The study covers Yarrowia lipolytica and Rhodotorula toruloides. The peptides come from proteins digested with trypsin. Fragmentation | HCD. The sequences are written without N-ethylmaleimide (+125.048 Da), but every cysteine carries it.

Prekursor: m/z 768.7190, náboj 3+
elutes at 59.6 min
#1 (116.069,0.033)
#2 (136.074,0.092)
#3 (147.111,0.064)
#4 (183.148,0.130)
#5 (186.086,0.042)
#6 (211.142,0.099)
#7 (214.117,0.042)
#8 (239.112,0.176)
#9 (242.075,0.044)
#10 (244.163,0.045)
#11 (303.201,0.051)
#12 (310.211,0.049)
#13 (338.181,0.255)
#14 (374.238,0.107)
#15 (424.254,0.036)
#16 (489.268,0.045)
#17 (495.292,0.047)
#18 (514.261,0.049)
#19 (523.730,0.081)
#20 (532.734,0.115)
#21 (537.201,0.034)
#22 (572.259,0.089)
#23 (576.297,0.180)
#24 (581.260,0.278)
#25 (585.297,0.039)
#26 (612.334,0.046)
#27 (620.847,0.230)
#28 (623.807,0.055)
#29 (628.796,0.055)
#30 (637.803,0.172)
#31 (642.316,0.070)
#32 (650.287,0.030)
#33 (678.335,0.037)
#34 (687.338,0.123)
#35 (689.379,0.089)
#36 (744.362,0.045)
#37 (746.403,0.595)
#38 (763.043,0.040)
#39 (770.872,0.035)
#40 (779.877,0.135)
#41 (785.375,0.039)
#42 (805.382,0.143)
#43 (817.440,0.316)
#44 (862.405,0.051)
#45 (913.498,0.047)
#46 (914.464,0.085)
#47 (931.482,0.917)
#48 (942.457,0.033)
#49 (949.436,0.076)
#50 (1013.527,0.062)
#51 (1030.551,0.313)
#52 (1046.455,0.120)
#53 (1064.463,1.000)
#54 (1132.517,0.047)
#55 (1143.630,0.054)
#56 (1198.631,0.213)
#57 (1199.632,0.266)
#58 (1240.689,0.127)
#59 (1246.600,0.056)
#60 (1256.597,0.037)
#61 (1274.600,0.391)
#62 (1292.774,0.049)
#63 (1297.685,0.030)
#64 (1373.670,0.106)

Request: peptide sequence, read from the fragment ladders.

The 3+ precursor ion, m/z 768.7190, has neutral mass 2303.135 Da.

The y series is read from the C-terminus and starts from water plus a proton (19.018):
y1 147.111: +128.093 = K
y 303.201: +156.090 = possibly R, or G + V (order not shown)
y 374.238: +71.037 = A
y 489.268: +115.030 = D
y 576.297: +87.029 = S
y 689.379: +113.082 = L/I
y 746.403: +57.024 = G
y 817.440: +71.037 = A
y 931.482: +114.042 = N
y 1030.551: +99.069 = V
y 1143.630: +113.079 = L/I
y 1240.689: +97.059 = P
From the last y ion to the intact peptide (MH+): 1063.45 = a stretch of undetermined residues

b series | from N-terminus | start H+ (1.007):
b 514.261: +513.254 = a stretch of undetermined residues
b 585.297: +71.036 = A
b 642.316: +57.019 = G
b 805.382: +163.066 = Y
b 862.405: +57.023 = G
b 949.436: +87.031 = S
b 1064.463: +115.027 = D
b 1274.600: +210.137 = possibly L/I + P (order not shown)
b 1373.670: +99.070 = V

Putting the steps together: [513.254]AGYGSDPLVNAGLSDA[156.090]K. This is not a full sequence. Each L may be isoleucine.

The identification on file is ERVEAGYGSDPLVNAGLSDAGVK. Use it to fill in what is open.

ERVE weighs 513.255, for the gap of 513.254.
GV weighs 156.090, for the gap of 156.090.
Total: 2303.139 Da calculated, 2303.135 Da from the precursor.

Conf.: 99%
Fragment annotation: 136.074 is imm Y; 147.111 is y1+; 183.148 is int. PL-CO; 186.086 is int. NA; 211.142 is int. PL; 214.117 is int. VN; 303.201 is y3+; 310.211 is int. PLV; 374.238 is y4+; 424.254 is int. PLVN; 489.268 is y5+; 495.292 is int. PLVNA; 514.261 is b4+; 523.730 is b10-H2O++; 532.734 is b10++; 572.259 is b11-H2O++; 576.297 is y6+; 581.260 is b11++; 585.297 is b5+; 612.334 is y13-NH3++; 620.847 is y13++; 628.796 is b12-H2O++; 637.803 is b12++; 642.316 is b6+; 678.335 is b13-H2O++; 687.338 is b13++; 689.379 is y7+; 744.362 is b14++; 746.403 is y8+; 763.043 is precursor-NH3+++; 770.872 is b15-H2O++; 779.877 is b15++; 805.382 is b7+; 817.440 is y9+; 862.405 is b8+; 914.464 is y10-NH3+; 931.482 is y10+; 949.436 is b9+; 1013.527 is y11-NH3+; 1030.551 is y11+; 1046.455 is b10-H2O+; 1064.463 is b10+; 1143.630 is y12+; 1240.689 is y13+; 1246.600 is a12+; 1256.597 is b12-H2O+; 1274.600 is b12+; 1373.670 is b13+